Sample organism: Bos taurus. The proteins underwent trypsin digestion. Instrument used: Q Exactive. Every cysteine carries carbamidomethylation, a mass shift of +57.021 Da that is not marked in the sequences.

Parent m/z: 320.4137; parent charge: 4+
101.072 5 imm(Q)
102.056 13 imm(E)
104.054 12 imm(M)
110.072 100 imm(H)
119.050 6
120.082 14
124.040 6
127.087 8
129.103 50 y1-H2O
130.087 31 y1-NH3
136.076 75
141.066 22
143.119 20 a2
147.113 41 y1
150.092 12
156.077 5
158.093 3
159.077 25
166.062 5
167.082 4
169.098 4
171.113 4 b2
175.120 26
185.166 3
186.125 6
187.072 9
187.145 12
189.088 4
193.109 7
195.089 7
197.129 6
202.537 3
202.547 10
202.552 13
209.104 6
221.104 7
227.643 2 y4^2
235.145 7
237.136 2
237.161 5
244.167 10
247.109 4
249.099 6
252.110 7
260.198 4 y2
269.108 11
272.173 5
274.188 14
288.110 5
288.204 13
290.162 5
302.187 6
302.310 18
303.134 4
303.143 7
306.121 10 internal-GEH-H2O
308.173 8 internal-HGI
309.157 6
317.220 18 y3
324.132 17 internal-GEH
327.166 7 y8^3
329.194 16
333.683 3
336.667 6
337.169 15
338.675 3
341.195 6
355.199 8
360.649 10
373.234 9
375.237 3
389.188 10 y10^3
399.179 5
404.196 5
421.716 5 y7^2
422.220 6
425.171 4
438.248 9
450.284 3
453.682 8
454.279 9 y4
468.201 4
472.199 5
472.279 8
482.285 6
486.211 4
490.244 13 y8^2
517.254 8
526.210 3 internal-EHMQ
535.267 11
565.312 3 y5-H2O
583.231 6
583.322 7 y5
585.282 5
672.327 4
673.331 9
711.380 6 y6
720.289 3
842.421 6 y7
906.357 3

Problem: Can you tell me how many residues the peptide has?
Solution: The peptide is 11 residues long.

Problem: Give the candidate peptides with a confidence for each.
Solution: IGEHMQEHGIK
Match confidence: 99%
Close rivals: none

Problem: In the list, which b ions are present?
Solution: b2.

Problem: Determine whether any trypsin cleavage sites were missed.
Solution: Missed sites: 0.

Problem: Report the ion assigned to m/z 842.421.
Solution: The peak at m/z 842.421 is y7: the last 7 residues (MQEHGIK), charge 1+.

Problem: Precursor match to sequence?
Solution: The deviation from the calculated m/z of 320.4119 is +5.5 ppm.